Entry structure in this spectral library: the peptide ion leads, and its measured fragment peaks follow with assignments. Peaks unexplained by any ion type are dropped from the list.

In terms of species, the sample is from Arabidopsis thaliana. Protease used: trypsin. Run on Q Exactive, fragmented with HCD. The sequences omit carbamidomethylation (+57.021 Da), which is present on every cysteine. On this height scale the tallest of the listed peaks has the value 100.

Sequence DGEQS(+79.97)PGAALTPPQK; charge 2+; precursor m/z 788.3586
173.056 4 b2
258.109 4 EQ internal
297.156 6 PGAA internal
302.098 7 b3
372.225 12 y3
469.277 100 y4
499.178 11 b5-H3PO4
570.325 18 y5
588.823 5 y12-H3PO4^2
683.409 8 y6
724.289 9 b8-H3PO4
739.373 36 prec-H3PO4^2
754.446 18 y7
779.352 4 prec-H2O^2
795.327 7 b9-H3PO4
882.501 5 y9
908.413 6 b10-H3PO4
979.557 33 y10
1009.460 12 b11-H3PO4
1048.581 5 y11-H3PO4
1089.425 6 b11-H2O
1107.432 7 b11
1146.555 8 y11
How sure: 99%

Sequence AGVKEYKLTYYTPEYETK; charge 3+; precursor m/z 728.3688
227.103 7 PE internal
228.135 5 b3
237.124 14 TY-CO internal
248.161 29 y2
265.119 11 TY internal
299.139 5 YY-CO internal
327.135 5 YY internal
383.685 19 y6^2
390.167 6 PEY internal
428.183 5 TYY internal
436.256 13 b8-H2O^2
445.262 12 b8^2
485.271 11 b5
486.781 4 b9-H2O^2
495.784 16 b9^2
519.209 10 PEYE internal
540.267 14 y4
568.312 7 b10-H2O^2
577.317 14 b10^2
620.253 7 PEYET internal
648.335 16 b6
658.847 9 b11^2
669.308 4 y5
700.370 9 b12-H2O^2
704.692 5 y17^3
709.372 14 b12^2
722.368 30 prec-H2O^3
766.362 100 y6
776.430 15 b7
822.421 10 b14^2
849.915 4 y13^2
867.410 50 y7
889.512 12 b8
905.431 5 y14-H2O^2
914.442 7 y14^2
968.472 8 b16^2
972.556 4 b9-H2O
978.491 8 y15^2
978.990 10 y15^2+i
990.565 7 b9
1030.474 48 y8
1153.633 7 b10
1193.536 25 y9
1294.585 18 y10
1417.744 5 b12
How sure: 99%

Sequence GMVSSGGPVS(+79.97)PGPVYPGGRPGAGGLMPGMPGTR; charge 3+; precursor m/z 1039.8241
226.118 3 PGA internal
288.138 8 b3
375.168 4 b4
430.240 6 y4
576.244 5 b7
649.818 3 y14^2
715.356 11 y7
756.379 4 y16^2
772.365 7 b9
784.889 4 y17^2
785.395 6 y17^2+i
833.420 100 y18^2
841.389 13 b10-H3PO4
914.952 38 y19^2
938.441 3 b11-H3PO4
944.110 8 y30^3
977.129 3 y31^3
1007.163 28 prec-H3PO4^3
1007.497 59 prec-H3PO4^3+i
1013.014 19 y21^2
1033.810 4 prec-H2O^3
1041.524 17 y22^2
1073.519 4 y11
1090.050 64 y23^2
1124.562 15 y24-H3PO4^2
1173.549 11 y24^2
1191.572 7 b14-H3PO4
1222.623 14 y26-H3PO4^2
1251.128 6 y27-H3PO4^2
1271.613 9 y26^2
1279.644 11 y28-H3PO4^2
1298.632 9 y14
1323.168 7 y29-H3PO4^2
1328.631 5 y28^2
1354.648 13 b15-H3PO4
1366.676 9 y30-H3PO4^2
1372.145 5 y29^2
1415.663 6 y30^2
1452.628 9 b15
1551.747 4 y17-NH3
How sure: 99%

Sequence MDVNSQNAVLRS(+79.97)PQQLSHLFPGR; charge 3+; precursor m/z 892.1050
214.119 10 VN internal
247.075 49 b2
329.193 43 y3
346.143 15 b3
476.262 24 y4
589.346 14 y5
640.349 39 y11^2
726.405 15 y6
777.058 15 y20^3
801.904 9 y13^2
802.401 10 y13^2+i
809.453 11 y14-H3PO4^2
809.957 14 y14-H3PO4^2+i
810.081 16 y21^3
810.411 29 y21^3+i
813.435 24 y7
859.443 100 prec-H3PO4^3
886.426 55 prec-NH3^3
951.526 27 y17-H3PO4^2
1000.517 14 y17^2
1001.016 26 y17^2+i
1015.559 10 y18-H3PO4^2
1016.057 16 y18-H3PO4^2+i
1059.075 18 y19-H3PO4^2
1108.062 37 y19^2
1116.097 15 y20-H3PO4^2
1173.564 13 b20^2
1297.628 10 b12-H3PO4
How sure: 99%